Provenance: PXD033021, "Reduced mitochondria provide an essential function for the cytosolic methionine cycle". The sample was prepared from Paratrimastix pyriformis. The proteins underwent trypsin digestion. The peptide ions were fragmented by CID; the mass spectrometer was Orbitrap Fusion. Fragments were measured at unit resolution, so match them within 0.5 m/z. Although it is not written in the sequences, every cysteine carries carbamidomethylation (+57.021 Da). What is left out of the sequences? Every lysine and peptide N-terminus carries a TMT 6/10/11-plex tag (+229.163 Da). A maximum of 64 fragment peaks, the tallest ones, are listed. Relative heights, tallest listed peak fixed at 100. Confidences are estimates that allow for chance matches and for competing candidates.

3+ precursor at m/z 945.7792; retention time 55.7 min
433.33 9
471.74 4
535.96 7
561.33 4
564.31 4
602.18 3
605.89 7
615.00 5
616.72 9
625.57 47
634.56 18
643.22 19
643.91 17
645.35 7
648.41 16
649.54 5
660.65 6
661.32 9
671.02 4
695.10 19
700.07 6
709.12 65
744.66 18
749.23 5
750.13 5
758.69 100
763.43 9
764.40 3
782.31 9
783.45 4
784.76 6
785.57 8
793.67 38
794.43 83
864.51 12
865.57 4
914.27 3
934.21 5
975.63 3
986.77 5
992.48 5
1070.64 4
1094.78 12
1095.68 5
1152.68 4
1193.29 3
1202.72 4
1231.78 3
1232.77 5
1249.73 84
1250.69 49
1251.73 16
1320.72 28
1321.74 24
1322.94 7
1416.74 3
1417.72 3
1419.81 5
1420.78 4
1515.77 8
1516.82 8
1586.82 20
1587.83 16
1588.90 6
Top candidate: TGQEHCQGTGMVAPCQTDSQGK (confidence 99%)
Modifications: only the fixed ones
Precursor mass error: +0.2 ppm
Explained intensity: 72%
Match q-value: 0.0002
Source protein: Tenascin (PAPYR_951, A0ABQ8UT77)
Location: 1354-1375
Fragment ions:
m/z 433.33: y2
m/z 561.33: y3
m/z 648.41: y4
m/z 763.43: y5
m/z 864.51: y6
m/z 992.48: y7
m/z 1152.68: y8
m/z 1249.73: y9
m/z 625.57: y9++
m/z 1320.72: y10
m/z 661.32: y10++
m/z 1419.81: y11
m/z 645.35: b4
m/z 782.31: b5
m/z 471.74: b6++
m/z 1070.64: b7
m/z 535.96: b7++
m/z 564.31: b8++
m/z 615.00: b9++
m/z 643.22: b10++
m/z 1416.74: b11
m/z 709.12: b11++
m/z 1515.77: b12
m/z 758.69: b12++
m/z 1586.82: b13
m/z 793.67: b13++
m/z 1094.78: b18++
m/z 634.56: b10-H2O++
m/z 649.54: y4 iso1
m/z 783.45: b5 iso1
m/z 865.57: y6 iso1
m/z 1250.69: y9 iso1
m/z 1321.74: y10 iso1
m/z 1417.72: b11 iso1
m/z 1420.78: y11 iso1
m/z 1516.82: b12 iso1
m/z 1587.83: b13 iso1